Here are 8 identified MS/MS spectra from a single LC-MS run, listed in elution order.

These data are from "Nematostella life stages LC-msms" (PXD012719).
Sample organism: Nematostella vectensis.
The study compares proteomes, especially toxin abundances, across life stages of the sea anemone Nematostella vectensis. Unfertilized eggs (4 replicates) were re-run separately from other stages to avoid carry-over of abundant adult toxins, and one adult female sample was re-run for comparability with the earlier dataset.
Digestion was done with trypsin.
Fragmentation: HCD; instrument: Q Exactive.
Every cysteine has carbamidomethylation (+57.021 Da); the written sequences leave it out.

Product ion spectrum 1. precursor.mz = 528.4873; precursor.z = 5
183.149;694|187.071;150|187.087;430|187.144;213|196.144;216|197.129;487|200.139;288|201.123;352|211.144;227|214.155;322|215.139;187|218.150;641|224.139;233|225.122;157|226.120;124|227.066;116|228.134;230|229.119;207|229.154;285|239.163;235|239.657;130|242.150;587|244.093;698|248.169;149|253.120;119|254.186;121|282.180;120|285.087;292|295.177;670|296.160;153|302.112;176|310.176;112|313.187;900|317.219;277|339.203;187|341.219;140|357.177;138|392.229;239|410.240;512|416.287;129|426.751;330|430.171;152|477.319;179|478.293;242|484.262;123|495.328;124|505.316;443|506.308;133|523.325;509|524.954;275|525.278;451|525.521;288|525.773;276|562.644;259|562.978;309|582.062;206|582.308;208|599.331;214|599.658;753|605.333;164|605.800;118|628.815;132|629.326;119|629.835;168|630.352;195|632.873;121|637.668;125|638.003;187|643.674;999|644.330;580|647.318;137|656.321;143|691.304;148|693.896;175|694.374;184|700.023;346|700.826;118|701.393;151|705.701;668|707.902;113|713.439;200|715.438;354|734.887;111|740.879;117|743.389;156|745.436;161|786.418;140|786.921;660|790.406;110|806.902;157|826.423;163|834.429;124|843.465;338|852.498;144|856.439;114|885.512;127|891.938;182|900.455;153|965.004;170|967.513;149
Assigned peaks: 218.150 -> y2+, 317.219 -> y3+, 416.287 -> y4+, 715.438 -> y7+, 852.498 -> y8+, 426.751 -> y8++, 967.513 -> y9+, 484.262 -> y9++, 629.835 -> y11++, 693.896 -> y12++, 786.921 -> y14++, 524.954 -> y14+++, 843.465 -> y15++, 562.644 -> y15+++, 605.333 -> y16+++, 965.004 -> y17++, 643.674 -> y17+++, 705.701 -> y18+++, 743.389 -> y19+++, 242.150 -> b2+, 313.187 -> b3+, 410.240 -> b4+, 523.325 -> b5+, 200.139 -> y2-H2O+, 201.123 -> y2-NH3+, 224.139 -> b2-H2O+, 225.122 -> b2-NH3+, 295.177 -> b3-H2O+, 296.160 -> b3-NH3+, 392.229 -> b4-H2O+, 505.316 -> b5-H2O+, 214.155 -> a2+, 495.328 -> a5+, 183.149 -> PI-CO internal, 187.071 -> GE internal, 211.144 -> PI internal, 229.119 -> DI internal, 244.093 -> DQ internal, 282.180 -> LAP internal, 302.112 -> WD internal, 357.177 -> DQL internal, 430.171 -> WDQ internal, 562.978 -> y15+++ iso1
Candidate peptides: {"QLAPIWDQLGEKYKDHADIVVAK as its M+1 isotope": "99%"}

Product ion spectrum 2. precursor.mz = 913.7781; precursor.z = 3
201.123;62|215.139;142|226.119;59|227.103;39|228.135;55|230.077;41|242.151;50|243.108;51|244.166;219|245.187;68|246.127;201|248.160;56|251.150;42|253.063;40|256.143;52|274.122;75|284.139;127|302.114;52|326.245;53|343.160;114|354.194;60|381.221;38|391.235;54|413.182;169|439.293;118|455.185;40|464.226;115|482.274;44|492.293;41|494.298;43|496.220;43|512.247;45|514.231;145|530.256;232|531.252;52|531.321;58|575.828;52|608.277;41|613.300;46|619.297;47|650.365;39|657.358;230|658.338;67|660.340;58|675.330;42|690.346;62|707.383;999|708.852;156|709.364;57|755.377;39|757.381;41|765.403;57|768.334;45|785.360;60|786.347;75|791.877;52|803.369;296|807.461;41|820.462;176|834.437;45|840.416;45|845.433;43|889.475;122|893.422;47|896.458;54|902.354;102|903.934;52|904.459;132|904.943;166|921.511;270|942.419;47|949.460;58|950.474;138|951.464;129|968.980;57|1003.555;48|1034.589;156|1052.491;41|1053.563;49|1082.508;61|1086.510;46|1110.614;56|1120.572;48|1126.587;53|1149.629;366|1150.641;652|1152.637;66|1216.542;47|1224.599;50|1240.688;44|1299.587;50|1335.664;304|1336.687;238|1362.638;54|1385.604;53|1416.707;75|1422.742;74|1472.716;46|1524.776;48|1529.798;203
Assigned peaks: 244.166 -> y2+, 381.221 -> y3+, 482.274 -> y4+, 707.383 -> y6+, 354.194 -> y6++, 820.462 -> y7+, 921.511 -> y8+, 1034.589 -> y9+, 1149.629 -> y10+, 1422.742 -> y12+, 274.122 -> b2+, 531.252 -> b4+, 803.369 -> b7+, 1086.510 -> b9+, 608.277 -> b10++, 690.346 -> y6-NH3+, 1224.599 -> y21-NH3++, 514.231 -> b4-NH3+, 785.360 -> b7-H2O+, 786.347 -> b7-NH3+, 1299.587 -> b11-NH3+, 1385.604 -> b12-H2O+, 246.127 -> a2+, 413.182 -> PWE internal, 464.226 -> PQTH internal, 1150.641 -> y10+ iso1
Candidate peptides: {"CIKENSAPWETSWDLTLPQTHPK as its M+1 isotope": "99%"}

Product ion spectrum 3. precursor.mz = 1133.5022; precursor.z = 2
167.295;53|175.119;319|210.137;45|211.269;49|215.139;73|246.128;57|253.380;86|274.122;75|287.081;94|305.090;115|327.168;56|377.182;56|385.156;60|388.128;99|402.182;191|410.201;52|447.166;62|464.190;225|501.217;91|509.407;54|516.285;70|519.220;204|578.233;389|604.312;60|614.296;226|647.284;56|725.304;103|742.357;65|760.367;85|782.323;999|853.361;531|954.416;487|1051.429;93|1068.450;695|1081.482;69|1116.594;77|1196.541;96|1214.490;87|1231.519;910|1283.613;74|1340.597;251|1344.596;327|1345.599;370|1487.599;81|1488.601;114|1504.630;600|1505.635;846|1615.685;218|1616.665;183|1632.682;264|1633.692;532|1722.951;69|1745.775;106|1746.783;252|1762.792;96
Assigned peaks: 175.119 -> y1+, 464.190 -> y3+, 578.233 -> y4+, 725.304 -> y5+, 782.323 -> y6+, 853.361 -> y7+, 954.416 -> y8+, 1068.450 -> y9+, 1231.519 -> y10+, 1344.596 -> y11+, 1504.630 -> y12+, 1632.682 -> y13+, 1745.775 -> y14+, 215.139 -> b2+, 519.220 -> b5+, 760.367 -> b7+, 1196.541 -> b10+, 447.166 -> y3-NH3+, 1051.429 -> y9-NH3+, 1214.490 -> y10-NH3+, 1487.599 -> y12-NH3+, 501.217 -> b5-H2O+, 614.296 -> b6-H2O+, 742.357 -> b7-H2O+, 246.128 -> CL-CO internal, 274.122 -> CL internal, 287.081 -> GSC-H2O internal, 305.090 -> GSC internal, 377.182 -> TAGF internal, 402.182 -> CLQ internal, 1345.599 -> y11+ iso1, 1488.601 -> y12-NH3+ iso1, 1505.635 -> y12+ iso1, 1633.692 -> y13+ iso1, 1746.783 -> y14+ iso1
Candidate peptides: {"LTGSCLQCLYNTAGFNCER as its M+2 isotope": "99%"}

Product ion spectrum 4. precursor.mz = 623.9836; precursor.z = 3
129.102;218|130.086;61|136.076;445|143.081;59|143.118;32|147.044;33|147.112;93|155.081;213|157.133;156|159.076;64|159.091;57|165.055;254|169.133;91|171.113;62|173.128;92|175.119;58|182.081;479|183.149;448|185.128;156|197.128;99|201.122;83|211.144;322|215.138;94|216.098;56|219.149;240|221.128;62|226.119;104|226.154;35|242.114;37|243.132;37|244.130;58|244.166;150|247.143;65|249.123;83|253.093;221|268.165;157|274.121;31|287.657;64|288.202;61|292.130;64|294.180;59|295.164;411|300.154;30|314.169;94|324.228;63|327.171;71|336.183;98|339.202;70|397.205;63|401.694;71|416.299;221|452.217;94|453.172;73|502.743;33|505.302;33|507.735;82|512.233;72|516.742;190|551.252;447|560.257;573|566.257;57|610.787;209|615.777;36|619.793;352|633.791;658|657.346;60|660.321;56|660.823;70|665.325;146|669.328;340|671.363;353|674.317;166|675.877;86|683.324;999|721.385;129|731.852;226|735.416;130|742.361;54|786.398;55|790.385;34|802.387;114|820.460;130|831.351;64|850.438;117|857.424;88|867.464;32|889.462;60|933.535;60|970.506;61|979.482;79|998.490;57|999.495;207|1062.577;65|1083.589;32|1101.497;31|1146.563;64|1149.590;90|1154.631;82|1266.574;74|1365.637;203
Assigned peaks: 182.081 -> y1+, 295.164 -> y2+, 505.302 -> y4+, 253.093 -> b2+, 453.172 -> b4+, 566.257 -> b5+, 665.325 -> b6+, 802.387 -> b7+, 401.694 -> b7++, 452.217 -> b8++, 516.742 -> b9++, 560.257 -> b10++, 1266.574 -> b11+, 633.791 -> b11++, 1365.637 -> b12+, 683.324 -> b12++, 731.852 -> b13++, 820.460 -> y7-H2O+, 507.735 -> b9-H2O++, 1101.497 -> b10-H2O+, 551.252 -> b10-H2O++, 674.317 -> b12-H2O++, 169.133 -> VP-CO internal, 183.149 -> PI-CO internal, 197.128 -> VP internal, 211.144 -> PI internal, 215.138 -> EI-CO internal, 219.149 -> FV-CO internal, 243.132 -> EI internal, 247.143 -> FV internal, 314.169 -> AEI internal, 324.228 -> PIL internal, 136.076 -> imm. Y
Candidate peptides: {"HDAEIVHTESFVPILY": "99%"}

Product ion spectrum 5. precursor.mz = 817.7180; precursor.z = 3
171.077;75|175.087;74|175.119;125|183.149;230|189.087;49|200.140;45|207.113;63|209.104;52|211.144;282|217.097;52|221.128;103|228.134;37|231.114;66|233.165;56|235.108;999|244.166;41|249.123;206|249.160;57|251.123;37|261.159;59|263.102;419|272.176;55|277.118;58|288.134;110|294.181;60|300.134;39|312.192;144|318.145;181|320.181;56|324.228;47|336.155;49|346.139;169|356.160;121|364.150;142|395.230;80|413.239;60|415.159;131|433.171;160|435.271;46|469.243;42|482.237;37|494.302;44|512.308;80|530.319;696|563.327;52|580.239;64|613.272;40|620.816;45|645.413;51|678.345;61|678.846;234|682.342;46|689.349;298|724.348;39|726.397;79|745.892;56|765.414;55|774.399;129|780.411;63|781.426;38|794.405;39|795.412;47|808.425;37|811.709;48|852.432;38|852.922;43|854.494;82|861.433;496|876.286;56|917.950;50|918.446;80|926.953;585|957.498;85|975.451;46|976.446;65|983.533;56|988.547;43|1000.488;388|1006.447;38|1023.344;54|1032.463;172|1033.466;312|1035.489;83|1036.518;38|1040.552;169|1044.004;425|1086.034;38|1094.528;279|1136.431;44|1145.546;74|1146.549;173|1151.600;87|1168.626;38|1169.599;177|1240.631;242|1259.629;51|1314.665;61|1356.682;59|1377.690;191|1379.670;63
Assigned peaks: 175.119 -> y1+, 435.271 -> y3+, 563.327 -> y4+, 726.397 -> y5+, 854.494 -> y6+, 983.533 -> y7+, 1040.552 -> y8+, 1169.599 -> y9+, 1240.631 -> y10+, 620.816 -> y10++, 1377.690 -> y11+, 689.349 -> y11++, 745.892 -> y12++, 774.399 -> y13++, 861.433 -> y15++, 926.953 -> y16++, 1000.488 -> y17++, 1044.004 -> y18++, 1094.528 -> y19++, 263.102 -> b2+, 364.150 -> b3+, 852.432 -> y15-H2O++, 852.922 -> y15-NH3++, 917.950 -> y16-H2O++, 918.446 -> y16-NH3++, 1035.489 -> y18-NH3++, 346.139 -> b3-H2O+, 433.171 -> b4-H2O+, 580.239 -> b5-H2O+, 235.108 -> a2+, 336.155 -> a3+, 811.709 -> parent-NH3+++, 171.077 -> TS-H2O internal, 189.087 -> TS internal, 209.104 -> HA internal, 221.128 -> FT-CO internal, 231.114 -> FT-H2O internal, 233.165 -> FL-CO internal, 249.123 -> FT internal, 261.159 -> FL internal
Candidate peptides: {"DFTSFMSSGIHAEGEKYQFLR as its M+1 isotope": "99%"}

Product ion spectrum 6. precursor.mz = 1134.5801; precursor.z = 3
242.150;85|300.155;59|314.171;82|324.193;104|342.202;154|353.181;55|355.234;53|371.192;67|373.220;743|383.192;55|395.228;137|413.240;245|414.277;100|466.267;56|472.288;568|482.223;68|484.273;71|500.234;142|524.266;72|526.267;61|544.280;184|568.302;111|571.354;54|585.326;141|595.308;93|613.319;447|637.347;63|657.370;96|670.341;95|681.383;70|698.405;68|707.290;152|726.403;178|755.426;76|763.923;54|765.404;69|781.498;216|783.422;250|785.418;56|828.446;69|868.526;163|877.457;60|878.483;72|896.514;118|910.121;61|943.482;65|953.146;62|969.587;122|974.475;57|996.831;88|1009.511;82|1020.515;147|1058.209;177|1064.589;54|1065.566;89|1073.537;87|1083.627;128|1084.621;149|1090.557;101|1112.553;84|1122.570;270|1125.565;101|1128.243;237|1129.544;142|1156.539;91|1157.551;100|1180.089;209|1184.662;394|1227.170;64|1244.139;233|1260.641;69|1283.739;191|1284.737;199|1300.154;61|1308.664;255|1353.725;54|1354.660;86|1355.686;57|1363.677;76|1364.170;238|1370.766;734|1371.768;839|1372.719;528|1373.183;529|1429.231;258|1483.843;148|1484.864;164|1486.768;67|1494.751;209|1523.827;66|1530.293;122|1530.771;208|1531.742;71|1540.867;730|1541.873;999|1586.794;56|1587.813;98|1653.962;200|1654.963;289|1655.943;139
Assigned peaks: 763.923 -> y13++, 828.446 -> y14++, 943.482 -> y16++, 1065.566 -> y18++, 1122.570 -> y19++, 1180.089 -> y20++, 1244.139 -> y21++, 1308.664 -> y22++, 1494.751 -> y25++, 1530.293 -> y26++, 1020.515 -> y26+++, 1586.794 -> y27++, 1058.209 -> y27+++, 342.202 -> b3+, 413.240 -> b4+, 544.280 -> b5+, 657.370 -> b6+, 785.418 -> b7+, 1429.231 -> b25++, 1300.154 -> y22-NH3++, 1363.677 -> y23-H2O++, 1364.170 -> y23-NH3++, 324.193 -> b3-H2O+, 395.228 -> b4-H2O+, 526.267 -> b5-H2O+, 1128.243 -> parent-H2O+++, 300.155 -> ELG internal, 353.181 -> IQE-H2O internal, 371.192 -> IQE internal
Candidate peptides: {"EVLAMIQEKDNLMTEELGRDLNSVQQLQR as its M+1 isotope": "99%"}

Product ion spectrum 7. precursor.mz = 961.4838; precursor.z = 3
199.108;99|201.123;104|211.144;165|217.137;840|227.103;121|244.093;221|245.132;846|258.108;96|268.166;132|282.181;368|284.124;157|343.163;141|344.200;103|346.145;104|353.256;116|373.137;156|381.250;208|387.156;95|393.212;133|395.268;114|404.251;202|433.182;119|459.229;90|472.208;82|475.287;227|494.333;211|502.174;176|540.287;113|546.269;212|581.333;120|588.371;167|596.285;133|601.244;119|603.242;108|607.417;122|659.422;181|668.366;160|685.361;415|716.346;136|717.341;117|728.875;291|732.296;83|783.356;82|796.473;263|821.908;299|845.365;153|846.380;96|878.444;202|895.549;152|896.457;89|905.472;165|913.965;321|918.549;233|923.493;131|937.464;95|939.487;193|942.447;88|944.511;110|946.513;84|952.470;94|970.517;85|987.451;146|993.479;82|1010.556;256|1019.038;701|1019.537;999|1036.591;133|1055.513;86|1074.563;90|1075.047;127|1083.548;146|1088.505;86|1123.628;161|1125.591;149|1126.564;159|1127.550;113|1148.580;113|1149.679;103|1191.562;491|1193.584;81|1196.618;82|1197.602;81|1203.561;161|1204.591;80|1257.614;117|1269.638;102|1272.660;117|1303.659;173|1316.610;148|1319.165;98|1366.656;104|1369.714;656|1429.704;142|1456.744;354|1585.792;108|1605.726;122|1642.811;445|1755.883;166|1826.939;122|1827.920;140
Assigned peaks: 404.251 -> y4+, 475.287 -> y5+, 588.371 -> y6+, 796.473 -> y8+, 895.549 -> y9+, 1010.556 -> y10+, 1125.591 -> y11+, 1272.660 -> y12+, 1369.714 -> y13+, 685.361 -> y13++, 1456.744 -> y14+, 728.875 -> y14++, 1585.792 -> y15+, 1642.811 -> y16+, 821.908 -> y16++, 1755.883 -> y17+, 878.444 -> y17++, 1826.939 -> y18+, 913.965 -> y18++, 970.517 -> y19++, 1019.038 -> y20++, 1083.548 -> y21++, 1269.638 -> y24++, 1319.165 -> y25++, 245.132 -> b2+, 344.200 -> b3+, 459.229 -> b4+, 845.365 -> b7+, 1055.513 -> b9+, 1126.564 -> b10+, 905.472 -> y18-NH3++, 1074.563 -> y21-H2O++, 1075.047 -> y21-NH3++, 217.137 -> a2+, 199.108 -> EP-CO internal, 201.123 -> SL internal, 211.144 -> PI internal, 227.103 -> EP internal, 244.093 -> DQ internal, 258.108 -> QE internal, 282.181 -> PIA internal, 343.163 -> VDQ internal, 346.145 -> MVD internal, 373.137 -> DQE internal, 395.268 -> PIAL internal, 581.333 -> PIALGE internal, 1019.537 -> y20++ iso1
Candidate peptides: {"IMVDQEEPIALGESPFDDVHALAGSLK as its M+1 isotope": "99%"}

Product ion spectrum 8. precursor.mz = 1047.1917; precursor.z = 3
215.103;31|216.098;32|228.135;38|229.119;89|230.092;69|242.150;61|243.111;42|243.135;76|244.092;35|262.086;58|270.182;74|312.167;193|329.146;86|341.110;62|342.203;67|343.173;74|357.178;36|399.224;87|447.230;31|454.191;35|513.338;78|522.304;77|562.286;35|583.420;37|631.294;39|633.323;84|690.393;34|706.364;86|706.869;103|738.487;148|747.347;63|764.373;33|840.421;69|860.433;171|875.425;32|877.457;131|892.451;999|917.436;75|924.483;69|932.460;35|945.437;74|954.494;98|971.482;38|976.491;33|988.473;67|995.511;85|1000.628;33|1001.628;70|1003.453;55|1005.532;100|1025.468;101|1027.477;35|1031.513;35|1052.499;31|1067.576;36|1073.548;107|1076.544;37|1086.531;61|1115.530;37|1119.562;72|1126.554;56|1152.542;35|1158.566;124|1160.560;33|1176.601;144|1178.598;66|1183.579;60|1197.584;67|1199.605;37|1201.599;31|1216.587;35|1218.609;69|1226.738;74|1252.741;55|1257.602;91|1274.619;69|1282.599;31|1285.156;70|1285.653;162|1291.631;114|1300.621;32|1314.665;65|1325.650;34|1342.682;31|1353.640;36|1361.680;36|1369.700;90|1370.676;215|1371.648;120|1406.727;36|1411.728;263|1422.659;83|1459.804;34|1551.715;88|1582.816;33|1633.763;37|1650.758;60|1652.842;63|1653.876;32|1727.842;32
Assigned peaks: 522.304 -> y4+, 892.451 -> y8+, 1005.532 -> y9+, 1119.562 -> y10+, 1176.601 -> y11+, 1291.631 -> y12+, 1422.659 -> y13+, 1551.715 -> y14+, 1650.758 -> y15+, 1325.650 -> y24++, 764.373 -> b7+, 877.457 -> b8+, 875.425 -> y8-NH3+, 1274.619 -> y12-NH3+, 1633.763 -> y15-NH3+, 747.347 -> b7-NH3+, 860.433 -> b8-NH3+, 1285.653 -> b13-NH3+, 228.135 -> VGA internal, 243.111 -> ANG internal
Candidate peptides: {"FVANGQFIPVGATWVEMDGNIPSGESFIR as its M+1 isotope": "90%"}